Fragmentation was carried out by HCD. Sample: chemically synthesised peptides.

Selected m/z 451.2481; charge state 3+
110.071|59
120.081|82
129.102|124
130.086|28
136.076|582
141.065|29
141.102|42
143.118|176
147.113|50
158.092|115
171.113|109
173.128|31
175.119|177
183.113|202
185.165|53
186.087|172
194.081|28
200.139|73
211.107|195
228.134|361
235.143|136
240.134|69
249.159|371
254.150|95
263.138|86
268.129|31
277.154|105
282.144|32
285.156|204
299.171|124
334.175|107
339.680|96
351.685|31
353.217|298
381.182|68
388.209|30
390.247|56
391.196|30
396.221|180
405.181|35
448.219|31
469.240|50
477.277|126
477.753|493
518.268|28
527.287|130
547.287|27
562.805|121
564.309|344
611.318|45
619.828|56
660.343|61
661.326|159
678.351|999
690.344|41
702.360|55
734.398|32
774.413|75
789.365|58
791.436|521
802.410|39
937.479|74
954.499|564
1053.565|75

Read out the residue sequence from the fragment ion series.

The precursor is at m/z 451.2481, its charge is 3+, and its neutral mass is 1350.722 Da.

y series, read from the C-terminus, starting from water plus a proton (19.018):
y1 175.119: +156.101 = R
y3 390.247: +215.128 = maybe K + S; order not shown
y4 477.277: +87.030 = S
y5 564.309: +87.032 = S
y6 678.351: +114.042 = N
y7 791.436: +113.085 = L/I
y8 954.499: +163.063 = Y
y9 1053.565: +99.066 = V
From: last y ion; to: whole peptide (MH+); difference: 298.16 = unidentified residues

b ladder (N-terminus first), start = proton (1.007):
b2 228.134: +227.127 = maybe A + R, or L/I + N, or Q + V; order not shown
b3 299.171: +71.037 = A

Reading, N- to C-terminus: <227.127>AVYLNSS<215.128>R (unresolved stretches are given as masses). Any L could be I.

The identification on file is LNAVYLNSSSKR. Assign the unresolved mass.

Gap 227.127 -> LN (227.127)
Gap 215.128 -> SK (215.127)
The peptide's calculated mass is 1350.726 Da.

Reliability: very strong
Identified fragments: {"136.08": "Y immonium", "143.12": "internal AV-CO", "158.09": "y1-NH3", "171.11": "internal AV", "175.12": "y1", "186.09": "internal NA", "200.14": "a2", "211.11": "b2-NH3", "228.13": "b2", "235.14": "internal VY-CO", "249.16": "internal YL-CO", "263.14": "internal VY", "277.15": "internal YL", "282.14": "b3-NH3", "285.16": "internal NAV", "299.17": "b3", "334.18": "internal AVY", "339.68": "y6(2+)", "390.25": "y3", "391.20": "internal YLN", "396.22": "y7(2+)", "448.22": "internal NAVY", "469.24": "y8-NH3(2+)", "477.28": "y4", "477.75": "y8(2+)", "527.29": "y9(2+)", "547.29": "y5-NH3", "562.81": "y10(2+)", "564.31": "y5", "611.32": "y11-NH3(2+)", "619.83": "y11(2+)", "660.34": "y6-H2O", "661.33": "y6-NH3", "678.35": "y6", "774.41": "y7-NH3", "791.44": "y7", "937.48": "y8-NH3", "954.50": "y8", "1053.57": "y9"}